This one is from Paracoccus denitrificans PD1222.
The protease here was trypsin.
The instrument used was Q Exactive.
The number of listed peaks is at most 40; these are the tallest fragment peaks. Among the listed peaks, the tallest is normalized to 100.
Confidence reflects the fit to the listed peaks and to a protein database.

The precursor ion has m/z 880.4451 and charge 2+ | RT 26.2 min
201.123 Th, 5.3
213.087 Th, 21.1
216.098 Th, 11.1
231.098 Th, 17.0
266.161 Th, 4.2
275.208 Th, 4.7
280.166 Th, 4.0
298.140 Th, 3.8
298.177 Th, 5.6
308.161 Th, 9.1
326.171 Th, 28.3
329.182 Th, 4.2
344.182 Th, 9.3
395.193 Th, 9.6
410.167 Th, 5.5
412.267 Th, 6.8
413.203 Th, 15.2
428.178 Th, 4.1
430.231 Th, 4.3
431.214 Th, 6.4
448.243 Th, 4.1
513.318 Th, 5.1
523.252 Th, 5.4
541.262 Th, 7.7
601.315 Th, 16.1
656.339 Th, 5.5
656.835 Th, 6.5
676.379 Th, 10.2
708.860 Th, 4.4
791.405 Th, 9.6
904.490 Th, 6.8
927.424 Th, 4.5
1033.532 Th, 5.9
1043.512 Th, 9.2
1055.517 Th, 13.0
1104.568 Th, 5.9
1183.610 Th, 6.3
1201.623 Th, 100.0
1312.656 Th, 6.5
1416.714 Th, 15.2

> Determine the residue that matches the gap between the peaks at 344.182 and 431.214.
A difference of 87.032 is observed; it matches serine (S), residue mass 87.032.

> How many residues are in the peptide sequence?
Peptide length = 15 residues.

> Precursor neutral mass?
The expression (m/z − 1.00728) × 2 evaluates to 1758.876 Da.

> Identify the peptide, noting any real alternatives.
- ETISQPAEIDYTHKK - 99%

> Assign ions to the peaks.
* 201.123 = int. IS
* 213.087 = b(2)-H2O
* 216.098 = int. SQ
* 231.098 = b(2)
* 266.161 = int. HK
* 275.208 = y(2)
* 298.140 = int. PAE
* 326.171 = b(3)-H2O
* 329.182 = int. ISQ
* 344.182 = b(3)
* 412.267 = y(3)
* 413.203 = b(4)-H2O
* 430.231 = int. TISQ
* 431.214 = b(4)
* 513.318 = y(4)
* 541.262 = b(5)-H2O
* 601.315 = y(10)++
* 656.339 = y(11)-H2O++
* 656.835 = y(11)-NH3++
* 676.379 = y(5)
* 708.860 = y(12)++
* 791.405 = y(6)
* 904.490 = y(7)
* 1033.532 = y(8)
* 1104.568 = y(9)
* 1183.610 = y(10)-H2O
* 1201.623 = y(10)
* 1312.656 = y(11)-NH3
* 1416.714 = y(12)

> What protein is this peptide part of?
Elongation factor G (fusA, A1B023), residues 500 to 514.

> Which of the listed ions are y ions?
y2, y3, y4, y5, y6, y7, y8, y9, y10 and y12.

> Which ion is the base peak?
The ion at m/z 1201.623 is y(10), corresponding to the last 10 residues (PAEIDYTHKK), charge 1+.

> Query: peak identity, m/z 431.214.
For m/z 431.214, the assignment is b(4): the first 4 residues (ETIS), charge 1+.